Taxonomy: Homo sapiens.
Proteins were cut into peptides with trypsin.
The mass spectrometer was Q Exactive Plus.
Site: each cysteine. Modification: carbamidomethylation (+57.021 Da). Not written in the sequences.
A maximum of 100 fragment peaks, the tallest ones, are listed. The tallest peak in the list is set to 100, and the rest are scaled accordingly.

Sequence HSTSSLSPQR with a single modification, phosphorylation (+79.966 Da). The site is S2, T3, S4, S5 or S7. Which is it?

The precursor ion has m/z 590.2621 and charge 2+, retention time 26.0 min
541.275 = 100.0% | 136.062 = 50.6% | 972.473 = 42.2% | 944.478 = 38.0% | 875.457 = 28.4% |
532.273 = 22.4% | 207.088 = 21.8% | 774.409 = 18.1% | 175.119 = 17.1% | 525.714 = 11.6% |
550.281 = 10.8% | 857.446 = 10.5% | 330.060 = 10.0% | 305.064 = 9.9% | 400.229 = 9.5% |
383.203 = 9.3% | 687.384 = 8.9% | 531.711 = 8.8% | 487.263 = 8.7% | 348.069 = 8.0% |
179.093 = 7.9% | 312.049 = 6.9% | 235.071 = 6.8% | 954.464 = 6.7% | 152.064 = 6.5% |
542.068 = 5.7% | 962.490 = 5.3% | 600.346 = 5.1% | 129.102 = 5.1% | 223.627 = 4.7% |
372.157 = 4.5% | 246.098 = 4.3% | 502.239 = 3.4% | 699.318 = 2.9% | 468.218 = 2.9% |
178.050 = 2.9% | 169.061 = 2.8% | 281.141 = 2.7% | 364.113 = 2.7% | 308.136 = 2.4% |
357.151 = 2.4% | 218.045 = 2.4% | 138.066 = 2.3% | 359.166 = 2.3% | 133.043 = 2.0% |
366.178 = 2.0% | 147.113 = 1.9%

With the modification on S2 there is a fit to b2 at 305.064 and y8 at 875.457; with it on T3 there is not. The assignment to S2 agrees with b2 at 305.064, y7 at 774.409 and y8 at 875.457, while the assignment to S4 does not. The ions b2 at 305.064, y7 at 774.409 and y8 at 875.457 fit S2 and not S5. HS(+79.97)TSSLSPQR, with S2 as the site.

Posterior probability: 0.99
Fragment ions: y1 = 175.12; b2-H3PO4 = 207.09; b2 = 305.06; b3-H3PO4 = 308.14; y3-NH3 = 383.20; y3 = 400.23; y4 = 487.26; parent-H3PO4²⁺ = 541.28; y5 = 600.35; y6 = 687.38; y7 = 774.41; y8-H2O = 857.45; y8 = 875.46; y9-H3PO4 = 944.48